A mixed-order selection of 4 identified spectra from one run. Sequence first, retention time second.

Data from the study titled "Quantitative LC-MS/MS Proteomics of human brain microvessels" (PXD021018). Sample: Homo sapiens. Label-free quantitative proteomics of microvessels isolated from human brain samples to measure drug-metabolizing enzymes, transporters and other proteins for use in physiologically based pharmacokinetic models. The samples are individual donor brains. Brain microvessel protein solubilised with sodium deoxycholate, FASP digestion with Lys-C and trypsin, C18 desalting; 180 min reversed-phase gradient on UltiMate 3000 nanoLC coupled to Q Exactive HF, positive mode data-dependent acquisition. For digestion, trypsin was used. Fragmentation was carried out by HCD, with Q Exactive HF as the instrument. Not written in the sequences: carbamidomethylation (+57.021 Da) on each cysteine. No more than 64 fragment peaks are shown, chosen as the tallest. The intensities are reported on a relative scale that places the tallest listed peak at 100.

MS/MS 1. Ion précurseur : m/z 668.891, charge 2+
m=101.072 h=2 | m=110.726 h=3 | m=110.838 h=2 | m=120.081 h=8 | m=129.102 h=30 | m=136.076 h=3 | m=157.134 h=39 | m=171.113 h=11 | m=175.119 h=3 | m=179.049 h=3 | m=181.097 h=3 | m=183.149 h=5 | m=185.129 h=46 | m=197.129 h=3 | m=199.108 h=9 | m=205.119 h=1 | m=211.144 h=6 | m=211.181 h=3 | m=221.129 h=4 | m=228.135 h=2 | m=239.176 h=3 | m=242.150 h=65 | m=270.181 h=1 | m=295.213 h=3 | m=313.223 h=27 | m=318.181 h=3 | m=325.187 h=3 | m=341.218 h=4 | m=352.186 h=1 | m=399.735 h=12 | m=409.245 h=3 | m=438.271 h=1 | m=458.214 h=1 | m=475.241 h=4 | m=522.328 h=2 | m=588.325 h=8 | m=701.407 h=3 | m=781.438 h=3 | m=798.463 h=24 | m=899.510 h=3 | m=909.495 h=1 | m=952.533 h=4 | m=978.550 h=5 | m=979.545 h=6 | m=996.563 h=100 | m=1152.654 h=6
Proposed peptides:
1. AIGVPTPIINWR [99%]
Peak labels: a(2) (157.134), internal IG (171.113), y(1) (175.119), internal PT-H2O (181.097), internal PI-CO (183.149), b(2) (185.129), internal VP (197.129), internal PT (199.108), internal PI (211.144), internal IN (228.135), b(3) (242.150), internal IGV (270.181), a(4) (313.223), b(4) (341.218), y(6)++ (399.735), internal PTPI (409.245), b(5) (438.271), y(3)-NH3 (458.214), y(3) (475.241), internal PTPII (522.328), y(4) (588.325), y(5) (701.407), y(6)-NH3 (781.438), y(6) (798.463), y(7) (899.510), y(8)-H2O (978.550), y(8)-NH3 (979.545), y(8) (996.563), y(10) (1152.654)
Recorded at 138.4 min

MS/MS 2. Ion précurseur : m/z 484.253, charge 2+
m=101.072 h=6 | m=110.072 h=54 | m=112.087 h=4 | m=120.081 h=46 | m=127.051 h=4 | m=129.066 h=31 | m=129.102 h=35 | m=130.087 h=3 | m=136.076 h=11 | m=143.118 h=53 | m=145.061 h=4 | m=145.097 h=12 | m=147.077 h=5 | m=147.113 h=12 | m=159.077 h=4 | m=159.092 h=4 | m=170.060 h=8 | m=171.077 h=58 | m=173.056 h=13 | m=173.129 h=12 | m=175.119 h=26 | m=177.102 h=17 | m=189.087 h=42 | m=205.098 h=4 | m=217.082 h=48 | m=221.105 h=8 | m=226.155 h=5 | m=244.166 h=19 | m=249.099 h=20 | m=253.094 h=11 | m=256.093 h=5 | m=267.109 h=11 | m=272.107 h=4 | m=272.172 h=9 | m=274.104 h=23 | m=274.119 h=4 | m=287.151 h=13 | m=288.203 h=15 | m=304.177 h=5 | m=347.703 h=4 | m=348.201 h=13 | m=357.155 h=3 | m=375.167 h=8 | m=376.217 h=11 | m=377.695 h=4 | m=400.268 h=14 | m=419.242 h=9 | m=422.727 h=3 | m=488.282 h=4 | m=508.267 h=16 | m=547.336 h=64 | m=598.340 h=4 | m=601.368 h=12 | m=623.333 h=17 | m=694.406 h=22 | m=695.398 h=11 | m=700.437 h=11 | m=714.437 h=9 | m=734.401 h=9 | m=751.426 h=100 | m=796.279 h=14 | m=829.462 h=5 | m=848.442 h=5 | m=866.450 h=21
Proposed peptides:
1. TDGFFRPK [99%]
Peak labels: imm. R-NH3 (112.087), imm. F (120.081), y(1)-H2O (129.102), y(1)-NH3 (130.087), internal DG-CO (145.061), y(1) (147.113), internal DG (173.056), internal GF-CO (177.102), a(2) (189.087), internal GF (205.098), b(2) (217.082), y(2)-H2O (226.155), y(2) (244.166), b(3)-H2O (256.093), b(3) (274.104), internal FR (304.177), y(5)++ (347.703), y(6)++ (376.217), y(3) (400.268), internal GFFR (508.267), y(4) (547.336), y(5) (694.406), y(6)-NH3 (734.401), y(6) (751.426), y(7)-H2O (848.442), y(7) (866.450)
Recorded at 21.2 min

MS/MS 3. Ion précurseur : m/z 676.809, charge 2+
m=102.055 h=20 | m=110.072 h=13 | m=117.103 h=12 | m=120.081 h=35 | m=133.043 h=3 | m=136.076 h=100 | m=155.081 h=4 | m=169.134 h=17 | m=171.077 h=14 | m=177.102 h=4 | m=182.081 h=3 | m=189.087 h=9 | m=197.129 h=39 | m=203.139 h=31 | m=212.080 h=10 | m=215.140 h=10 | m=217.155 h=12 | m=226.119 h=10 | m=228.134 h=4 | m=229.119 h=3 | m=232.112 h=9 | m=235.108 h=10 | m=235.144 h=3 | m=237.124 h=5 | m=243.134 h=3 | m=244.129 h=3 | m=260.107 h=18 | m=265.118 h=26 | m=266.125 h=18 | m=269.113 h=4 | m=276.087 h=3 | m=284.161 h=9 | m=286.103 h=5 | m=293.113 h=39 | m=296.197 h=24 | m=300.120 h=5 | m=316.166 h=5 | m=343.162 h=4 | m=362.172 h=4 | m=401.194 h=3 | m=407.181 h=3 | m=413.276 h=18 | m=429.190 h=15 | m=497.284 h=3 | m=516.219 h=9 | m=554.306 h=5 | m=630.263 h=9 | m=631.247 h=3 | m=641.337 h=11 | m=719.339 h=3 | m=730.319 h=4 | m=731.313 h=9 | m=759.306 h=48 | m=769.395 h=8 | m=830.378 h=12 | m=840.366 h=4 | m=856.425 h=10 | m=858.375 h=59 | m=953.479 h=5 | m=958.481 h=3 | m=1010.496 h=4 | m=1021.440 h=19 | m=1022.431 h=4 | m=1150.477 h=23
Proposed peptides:
1. GAHYSNEVYELA [99%]
Peak labels: imm. E (102.055), imm. H (110.072), imm. Y (136.076), y(2) (203.139), internal EL-CO (215.140), internal EV (229.119), internal EL (243.134), internal YE-CO (265.118), b(3) (266.125), internal YE (293.113), internal NEV (343.162), a(4) (401.194), b(4) (429.190), b(5) (516.219), b(6) (630.263), a(7) (731.313), b(7) (759.306), a(8) (830.378), b(8)-H2O (840.366), b(8) (858.375), b(9) (1021.440), b(10) (1150.477)
Recorded at 59.8 min

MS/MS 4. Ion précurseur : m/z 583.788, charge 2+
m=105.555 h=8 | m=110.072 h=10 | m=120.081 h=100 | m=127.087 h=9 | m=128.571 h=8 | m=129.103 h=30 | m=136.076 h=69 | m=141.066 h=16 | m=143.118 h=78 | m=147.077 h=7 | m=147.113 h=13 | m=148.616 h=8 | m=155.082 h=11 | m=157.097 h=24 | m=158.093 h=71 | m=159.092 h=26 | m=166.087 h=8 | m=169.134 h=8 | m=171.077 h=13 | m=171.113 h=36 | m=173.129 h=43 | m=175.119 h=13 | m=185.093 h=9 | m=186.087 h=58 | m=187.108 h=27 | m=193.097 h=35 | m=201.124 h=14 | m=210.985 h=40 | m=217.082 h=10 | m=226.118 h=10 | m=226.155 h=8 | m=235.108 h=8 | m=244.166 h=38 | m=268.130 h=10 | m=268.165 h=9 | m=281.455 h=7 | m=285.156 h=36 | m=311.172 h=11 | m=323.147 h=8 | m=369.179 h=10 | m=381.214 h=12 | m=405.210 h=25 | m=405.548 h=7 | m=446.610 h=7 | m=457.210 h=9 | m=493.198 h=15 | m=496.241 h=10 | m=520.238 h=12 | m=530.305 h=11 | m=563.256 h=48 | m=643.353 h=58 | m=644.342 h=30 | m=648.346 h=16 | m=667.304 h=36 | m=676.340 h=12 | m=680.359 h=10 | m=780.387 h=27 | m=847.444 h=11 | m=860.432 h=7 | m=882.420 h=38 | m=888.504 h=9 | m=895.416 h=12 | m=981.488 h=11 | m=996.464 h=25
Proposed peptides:
1. NAVSDALDSFK [99%]
Peak labels: imm. F (120.081), y(1)-H2O (129.103), y(1) (147.113), a(2) (158.093), b(2) (186.087), b(3)-NH3 (268.130), b(3) (285.156), y(3) (381.214), y(4) (496.241), y(6) (680.359), y(8) (882.420), y(9) (981.488)
Recorded at 111.7 min